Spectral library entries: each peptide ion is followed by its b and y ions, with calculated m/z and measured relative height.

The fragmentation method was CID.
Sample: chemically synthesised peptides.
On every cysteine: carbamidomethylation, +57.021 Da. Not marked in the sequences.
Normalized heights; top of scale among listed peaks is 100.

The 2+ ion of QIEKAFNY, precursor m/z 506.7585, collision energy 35
182.0812 34 [y1]
296.1241 22 [y2]
416.2216 100 [b7++]
570.3246 12 [b5]
717.3930 6 [b6]
831.4359 69 [b7]

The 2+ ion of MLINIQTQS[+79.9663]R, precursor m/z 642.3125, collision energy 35
245.1318 43 [b2]
342.1173 11 [y2]
350.1447 2 [y5++]
358.2159 25 [b3]
406.6867 3 [y6++]
463.7082 4 [y7++]
470.1759 11 [y3]
472.2588 45 [b4]
520.2502 87 [y8++]
571.2236 82 [y4]
576.7923 20 [y9++]
585.3429 93 [b5]
699.2822 21 [y5]
713.4014 23 [b6]
812.3662 36 [y6]
814.4492 11 [b7]
926.4091 100 [y7]
942.5077 12 [b8]
1039.4932 43 [y8]
1109.5061 3 [b9]
1152.5773 3 [y9]

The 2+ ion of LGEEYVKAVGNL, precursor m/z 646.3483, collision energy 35
246.1448 3 [y2]
300.1554 5 [b3]
303.1663 22 [y3]
402.2347 6 [y4]
429.1980 10 [b4]
473.2718 7 [y5]
495.2687 4 [b9++]
496.7742 1 [y9++]
523.7795 3 [b10++]
561.2955 5 [y10++]
580.8010 24 [b11++]
589.8062 5 [y11++]
592.2613 13 [b5]
601.3668 38 [y6]
691.3297 33 [b6]
700.4352 30 [y7]
819.4247 7 [b7]
863.4985 26 [y8]
890.4618 13 [b8]
989.5302 100 [b9]
992.5411 12 [y9]
1046.5516 13 [b10]
1160.5946 2 [b11]
1178.6052 2 [y11]

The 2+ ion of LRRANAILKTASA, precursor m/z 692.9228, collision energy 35
270.1924 5 [b2]
341.7090 5 [b6++]
349.1718 5 [y4]
352.2211 2 [y7++]
387.7396 6 [y8++]
398.2510 6 [b7++]
426.2935 10 [b3]
454.7931 13 [b8++]
477.2667 21 [y5]
480.2797 2 [y10++]
497.3307 6 [b4]
518.8405 100 [b9++]
558.3302 3 [y11++]
569.3644 11 [b10++]
590.3508 37 [y6]
604.8829 66 [b11++]
611.3736 13 [b5]
636.3807 11 [y12++]
648.3989 100 [b12++]
682.4107 11 [b6]
703.4349 5 [y7]
774.4720 6 [y8]
795.4948 11 [b7]
888.5149 3 [y9]
908.5789 29 [b8]
959.5520 11 [y10]
1036.6738 5 [b9]
1115.6531 13 [y11]

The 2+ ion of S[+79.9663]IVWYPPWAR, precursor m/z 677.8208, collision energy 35
246.1561 2 [y2]
281.0897 3 [b2]
380.1581 35 [b3]
488.2454 9 [y7++]
529.2881 5 [y4]
537.7796 12 [y8++]
566.2374 28 [b4]
594.3217 2 [y9++]
626.3409 100 [y5]
729.3008 29 [b5]
789.4042 45 [y6]
826.3535 1 [b6]
975.4835 34 [y7]
1074.5520 2 [y8]
1109.4856 4 [b8]
1180.5227 1 [b9]

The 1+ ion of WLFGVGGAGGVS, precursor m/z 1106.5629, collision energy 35
504.2412 12 [y7]
603.3097 12 [y8]
660.3311 18 [y9]
717.3719 4 [b7]
788.4090 20 [b8]
807.3995 28 [y10]
845.4304 10 [b9]
902.4519 19 [b10]
920.4836 1 [y11]
1001.5203 100 [b11]

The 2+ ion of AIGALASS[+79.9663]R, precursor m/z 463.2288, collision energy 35
175.1190 2 [y1]
185.1284 27 [b2]
242.1499 15 [b3]
307.1389 2 [y5++]
313.1870 52 [b4]
342.1173 5 [y2]
371.1682 7 [y7++]
426.2711 45 [b5]
427.7102 13 [y8++]
429.1494 22 [y3]
497.3082 24 [b6]
500.1865 65 [y4]
584.3402 3 [b7]
613.2705 52 [y5]
684.3076 7 [y6]
741.3291 100 [y7]

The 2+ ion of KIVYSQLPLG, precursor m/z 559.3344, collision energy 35
189.1234 1 [y2]
242.1863 2 [b2]
286.1761 62 [y3]
341.2547 12 [b3]
399.2602 15 [y4]
416.7500 2 [b7++]
465.2764 39 [b8++]
504.3181 22 [b4]
521.8184 39 [b9++]
527.3188 7 [y5]
591.3501 8 [b5]
614.3508 13 [y6]
719.4086 15 [b6]
777.4141 17 [y7]
832.4927 100 [b7]
876.4825 4 [y8]